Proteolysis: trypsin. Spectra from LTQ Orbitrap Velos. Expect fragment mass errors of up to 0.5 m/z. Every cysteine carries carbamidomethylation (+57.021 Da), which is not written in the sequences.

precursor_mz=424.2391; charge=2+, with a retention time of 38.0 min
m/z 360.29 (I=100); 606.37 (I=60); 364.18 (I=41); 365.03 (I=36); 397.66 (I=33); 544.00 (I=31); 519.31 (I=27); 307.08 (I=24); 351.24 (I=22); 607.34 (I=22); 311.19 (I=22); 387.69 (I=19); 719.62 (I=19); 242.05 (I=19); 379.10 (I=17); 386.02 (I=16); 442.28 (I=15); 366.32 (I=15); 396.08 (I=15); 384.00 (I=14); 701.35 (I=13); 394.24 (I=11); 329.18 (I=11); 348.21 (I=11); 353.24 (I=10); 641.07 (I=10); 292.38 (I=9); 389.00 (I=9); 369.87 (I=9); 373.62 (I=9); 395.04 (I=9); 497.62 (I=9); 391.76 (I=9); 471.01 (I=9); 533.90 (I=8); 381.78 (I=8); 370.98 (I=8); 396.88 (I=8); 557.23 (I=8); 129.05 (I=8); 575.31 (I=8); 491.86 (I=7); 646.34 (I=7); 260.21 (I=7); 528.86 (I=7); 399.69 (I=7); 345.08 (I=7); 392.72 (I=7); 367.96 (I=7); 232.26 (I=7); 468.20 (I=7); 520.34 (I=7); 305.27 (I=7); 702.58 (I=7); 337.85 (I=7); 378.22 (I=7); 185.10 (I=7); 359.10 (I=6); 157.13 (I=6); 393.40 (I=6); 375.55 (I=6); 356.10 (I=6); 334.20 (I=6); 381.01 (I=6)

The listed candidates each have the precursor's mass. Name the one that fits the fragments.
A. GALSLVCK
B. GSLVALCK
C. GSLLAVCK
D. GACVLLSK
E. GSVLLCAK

Option A: GALSLVCK. Tally of matched b and y ions: 12 for A, 3 for B, 5 for C, 6 for D and 3 for E.

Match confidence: firm
Explained peaks: 360.29 is y6++, 606.37 is y5, 519.31 is y4, 307.08 is y2, 607.34 is y5 isotope, 311.19 is b4-H2O, 242.05 is b3, 442.28 is b5, 701.35 is b7, 329.18 is b4, 129.05 is b2, 260.21 is y4++, 520.34 is y4 isotope